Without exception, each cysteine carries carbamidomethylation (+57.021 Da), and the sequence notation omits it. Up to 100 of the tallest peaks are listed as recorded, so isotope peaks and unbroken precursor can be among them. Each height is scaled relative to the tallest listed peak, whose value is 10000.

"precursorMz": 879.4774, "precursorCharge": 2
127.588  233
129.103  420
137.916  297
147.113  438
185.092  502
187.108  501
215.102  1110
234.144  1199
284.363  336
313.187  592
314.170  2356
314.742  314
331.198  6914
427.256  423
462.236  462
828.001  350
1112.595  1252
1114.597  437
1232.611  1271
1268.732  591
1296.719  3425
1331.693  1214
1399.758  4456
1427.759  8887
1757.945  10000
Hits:
* DVVIVATREELAMPSK - 99%
Monoisotopic mass: 1756.9393 Da | Mass error: +0.5 ppm | Explained intensity: 95% | Backbone bonds with an ion: 9 of 15 | Measured neutral mass: 1756.940 Da
Annotated peaks:
- 1757.945: prec
- 1427.759: b13
- 331.198: y3
- 1399.758: a13
- 1296.719: b12
- 314.170: b3
- 1232.611: y11
- 1112.595: b10
- 1331.693: y12
- 234.144: y2
- 215.102: b2
- 313.187: y3-H2O
- 185.092: internal-PS
- 187.108: a2
- 462.236: y4
- 147.113: y1
- 427.256: b4
- 129.103: y1-H2O

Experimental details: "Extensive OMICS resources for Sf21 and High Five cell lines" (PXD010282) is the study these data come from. Organisms in this study: Spodoptera frugiperda and Trichoplusia ni. Recorded for this sample: strain: High Five; material: cells; extract: tryptic peptides, high pH reversed-phase prefractionated; method: MaxQuant Andromeda peak list, HCD FTMS. Protease for the digest: trypsin. Fragments with a clear isotope pattern were recalculated as singly charged ions.